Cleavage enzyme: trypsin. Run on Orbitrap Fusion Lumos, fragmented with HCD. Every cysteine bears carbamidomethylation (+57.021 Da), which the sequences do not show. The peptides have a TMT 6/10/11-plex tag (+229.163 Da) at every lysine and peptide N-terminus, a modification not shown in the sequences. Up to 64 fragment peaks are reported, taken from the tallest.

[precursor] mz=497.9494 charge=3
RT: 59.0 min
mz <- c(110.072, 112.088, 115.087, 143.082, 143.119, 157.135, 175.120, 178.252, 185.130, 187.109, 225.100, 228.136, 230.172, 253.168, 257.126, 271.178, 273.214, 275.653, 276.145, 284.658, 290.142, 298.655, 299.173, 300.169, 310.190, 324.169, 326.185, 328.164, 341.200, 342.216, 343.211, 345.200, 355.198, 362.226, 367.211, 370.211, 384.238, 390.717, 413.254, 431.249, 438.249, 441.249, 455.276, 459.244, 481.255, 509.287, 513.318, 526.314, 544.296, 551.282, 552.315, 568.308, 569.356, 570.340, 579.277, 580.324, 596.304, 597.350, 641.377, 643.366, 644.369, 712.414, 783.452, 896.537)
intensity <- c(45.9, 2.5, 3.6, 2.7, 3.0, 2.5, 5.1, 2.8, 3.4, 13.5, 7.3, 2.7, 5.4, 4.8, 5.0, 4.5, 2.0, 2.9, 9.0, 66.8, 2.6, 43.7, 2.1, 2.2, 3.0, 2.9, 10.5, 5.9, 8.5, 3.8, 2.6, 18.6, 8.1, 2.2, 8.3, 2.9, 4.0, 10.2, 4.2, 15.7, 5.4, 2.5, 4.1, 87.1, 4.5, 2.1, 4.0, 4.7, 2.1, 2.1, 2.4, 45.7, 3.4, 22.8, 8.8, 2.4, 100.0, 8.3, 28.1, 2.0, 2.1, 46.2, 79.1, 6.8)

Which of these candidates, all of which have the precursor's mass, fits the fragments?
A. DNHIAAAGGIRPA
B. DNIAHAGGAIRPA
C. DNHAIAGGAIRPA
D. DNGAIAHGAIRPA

Answer: A

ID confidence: 0.99
Peak identities:
* 187.109 = y2
* 343.211 = y3
* 513.318 = y5
* 570.340 = y6
* 641.377 = y7
* 712.414 = y8
* 783.452 = y9
* 896.537 = y10
* 345.200 = b1
* 459.244 = b2
* 596.304 = b3
* 298.655 = b3^2+
* 355.198 = b4^2+
* 390.717 = b5^2+
* 326.185 = y3-NH3
* 579.277 = b3-NH3
* 290.142 = b3-NH3^2+
* 481.255 = b8-H2O^2+
* 644.369 = b11-H2O^2+
* 431.249 = a2
* 568.308 = a3
* 115.087 = internal AA-CO
* 143.082 = internal AA
* 157.135 = internal IA-CO
* 185.130 = internal IA
* 228.136 = internal GGI
* 257.126 = internal AAGG
* 299.173 = internal AGGI
* 384.238 = internal GGIR
* 110.072 = imm. H
* 112.088 = imm. R-NH3
* 230.172 = intact tag